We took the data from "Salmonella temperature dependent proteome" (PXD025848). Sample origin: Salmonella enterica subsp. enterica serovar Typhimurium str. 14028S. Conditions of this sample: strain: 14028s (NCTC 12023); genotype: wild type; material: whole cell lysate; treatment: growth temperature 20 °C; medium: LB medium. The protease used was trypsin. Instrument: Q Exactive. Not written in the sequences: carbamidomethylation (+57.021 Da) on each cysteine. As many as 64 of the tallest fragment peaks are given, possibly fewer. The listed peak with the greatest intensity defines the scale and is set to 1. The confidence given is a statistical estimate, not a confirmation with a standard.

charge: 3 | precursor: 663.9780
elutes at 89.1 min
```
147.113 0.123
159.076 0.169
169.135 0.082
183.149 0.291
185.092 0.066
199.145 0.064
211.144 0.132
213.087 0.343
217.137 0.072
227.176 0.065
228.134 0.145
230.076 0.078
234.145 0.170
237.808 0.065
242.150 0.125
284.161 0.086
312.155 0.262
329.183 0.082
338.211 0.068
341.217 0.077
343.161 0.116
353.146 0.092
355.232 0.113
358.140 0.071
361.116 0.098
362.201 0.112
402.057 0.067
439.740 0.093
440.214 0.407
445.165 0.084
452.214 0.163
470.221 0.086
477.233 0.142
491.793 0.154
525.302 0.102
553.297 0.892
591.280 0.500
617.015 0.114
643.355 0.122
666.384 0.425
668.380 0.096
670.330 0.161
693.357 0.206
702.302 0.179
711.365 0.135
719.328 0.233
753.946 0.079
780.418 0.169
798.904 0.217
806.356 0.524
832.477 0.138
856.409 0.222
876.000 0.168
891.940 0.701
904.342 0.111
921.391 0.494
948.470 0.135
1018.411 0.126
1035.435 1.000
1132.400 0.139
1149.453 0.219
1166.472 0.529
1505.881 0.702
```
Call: SAPDVQLLMNDSQNDQSK, high
Modifications: none
Matched intensity: 64%
Cleavages seen: 13 of 17
Stretches of unproven order: S1-A2, P3-V5, Q6-L7
Fragment assignments: [(147.11, "y1"), (159.08, "b2"), (185.09, "int. PD-CO"), (213.09, "int. PD"), (227.18, "int. LL"), (228.13, "a3"), (230.08, "int. ND"), (234.15, "y2"), (242.15, "int. QL"), (312.16, "int. PDV"), (341.22, "int. VQL"), (343.16, "int. DVQ"), (353.15, "b4-H2O"), (355.23, "int. QLL"), (361.12, "int. MND"), (362.20, "y3"), (440.21, "int. PDVQ"), (445.17, "int. NDSQ"), (452.21, "b5-H2O"), (470.22, "b5"), (477.23, "y4"), (553.30, "int. PDVQL"), (591.28, "y5"), (666.38, "int. PDVQLL"), (693.36, "b7-H2O"), (702.30, "y6-NH3"), (711.37, "b7"), (719.33, "y6"), (806.36, "y7"), (921.39, "y8"), (1018.41, "y9-NH3"), (1035.44, "y9"), (1149.45, "y10-NH3"), (1166.47, "y10")]